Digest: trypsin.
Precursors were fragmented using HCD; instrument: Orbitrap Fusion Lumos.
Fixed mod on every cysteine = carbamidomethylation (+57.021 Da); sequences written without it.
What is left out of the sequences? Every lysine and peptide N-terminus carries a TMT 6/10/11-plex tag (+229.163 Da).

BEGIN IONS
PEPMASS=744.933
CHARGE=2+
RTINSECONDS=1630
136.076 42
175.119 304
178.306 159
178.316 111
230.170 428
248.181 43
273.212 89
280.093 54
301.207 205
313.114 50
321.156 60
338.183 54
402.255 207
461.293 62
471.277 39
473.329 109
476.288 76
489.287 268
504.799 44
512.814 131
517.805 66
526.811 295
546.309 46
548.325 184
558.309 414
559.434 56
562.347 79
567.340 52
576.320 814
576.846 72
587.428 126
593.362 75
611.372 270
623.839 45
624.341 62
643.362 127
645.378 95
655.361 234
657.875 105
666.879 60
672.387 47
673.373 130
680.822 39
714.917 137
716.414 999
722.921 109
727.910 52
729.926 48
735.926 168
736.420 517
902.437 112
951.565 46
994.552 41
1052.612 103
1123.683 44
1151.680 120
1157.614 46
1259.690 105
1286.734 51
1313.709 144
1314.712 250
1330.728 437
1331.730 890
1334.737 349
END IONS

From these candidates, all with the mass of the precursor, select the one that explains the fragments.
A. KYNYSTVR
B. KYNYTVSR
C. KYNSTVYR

Candidate C: KYNSTVYR.

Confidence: firm
Fragment ions:
136.076	Y immonium
175.119	y1
230.170	intact tag
321.156	y2-NH3
338.183	y2
476.288	b4^2+
517.805	b5-H2O^2+
526.811	b5^2+
559.434	a1
567.340	b6-H2O^2+
587.428	b1
657.875	b7^2+
735.926	precursor-H2O^2+
736.420	precursor-NH3^2+
902.437	y7
951.565	b4
1052.612	b5
1123.683	a6
1151.680	b6